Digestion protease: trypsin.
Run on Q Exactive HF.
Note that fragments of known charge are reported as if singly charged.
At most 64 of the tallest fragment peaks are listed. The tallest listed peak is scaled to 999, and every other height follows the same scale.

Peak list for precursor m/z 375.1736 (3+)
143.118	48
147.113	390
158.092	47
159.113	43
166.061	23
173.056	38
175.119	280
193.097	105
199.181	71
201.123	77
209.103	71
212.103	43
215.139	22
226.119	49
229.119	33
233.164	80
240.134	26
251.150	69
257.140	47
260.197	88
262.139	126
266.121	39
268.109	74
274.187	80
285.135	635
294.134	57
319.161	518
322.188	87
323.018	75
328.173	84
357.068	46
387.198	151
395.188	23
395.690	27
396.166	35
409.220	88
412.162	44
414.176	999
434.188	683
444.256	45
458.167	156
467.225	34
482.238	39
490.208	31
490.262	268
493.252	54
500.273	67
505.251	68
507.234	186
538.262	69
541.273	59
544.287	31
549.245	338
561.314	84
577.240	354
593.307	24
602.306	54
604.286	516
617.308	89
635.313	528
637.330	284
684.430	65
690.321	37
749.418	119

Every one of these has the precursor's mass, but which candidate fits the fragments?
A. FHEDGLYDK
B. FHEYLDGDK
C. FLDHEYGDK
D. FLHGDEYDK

B: FHEYLDGDK. Ion types: b and y; matched: 4 for A, 8 for B, 3 for C and 2 for D.

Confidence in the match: near certain
Matched peaks:
- b3, 414.176
- y4, 434.188
- b2, 285.135
- y3, 319.161
- y1, 147.113
- b4, 577.240
- a4, 549.245
- y2, 262.139
- internal-LD-CO, 201.123
- a2, 257.140
- internal-DG, 173.056
- b5, 690.321
- b3-H2O, 396.166
- internal-LD, 229.119